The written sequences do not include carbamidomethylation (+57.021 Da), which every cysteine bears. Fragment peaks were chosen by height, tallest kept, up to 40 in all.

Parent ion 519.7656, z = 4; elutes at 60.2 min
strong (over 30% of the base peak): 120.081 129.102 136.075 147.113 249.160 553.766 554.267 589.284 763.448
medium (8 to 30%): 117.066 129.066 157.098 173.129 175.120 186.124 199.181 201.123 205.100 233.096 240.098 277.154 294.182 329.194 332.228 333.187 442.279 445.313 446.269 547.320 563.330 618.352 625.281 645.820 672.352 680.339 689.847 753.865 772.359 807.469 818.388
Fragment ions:
  175.120 y1
  329.194 y3
  442.279 y4
  553.766 b9²⁺
  589.284 b10²⁺
  753.865 b13²⁺
  680.339 b12-H2O²⁺
  120.081 imm(F)
  554.267 b9²⁺ M+1
Ranked matches:
1) SRDTDRFLDALSEQLGPR (0.90)
Modified residues: none
Monoisotopic mass: 2075.0396 Da
Explained intensity: 31%
Cleavages seen: 6 of 17
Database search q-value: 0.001
Source protein: Delphilin (Grid2ip, Q0QWG9)
Residues: 668-685
Precursor neutral mass: 2075.033 Da

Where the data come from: Organisms in this study: Homo sapiens and Mus musculus. Recorded for this sample: strain: C57BL/6; material: cerebellum; genotype: wild type; extract: whole tissue lysate (8 M urea); method: Orbitrap Exploris 480. For digestion, trypsin was used. Fragmentation was carried out by HCD.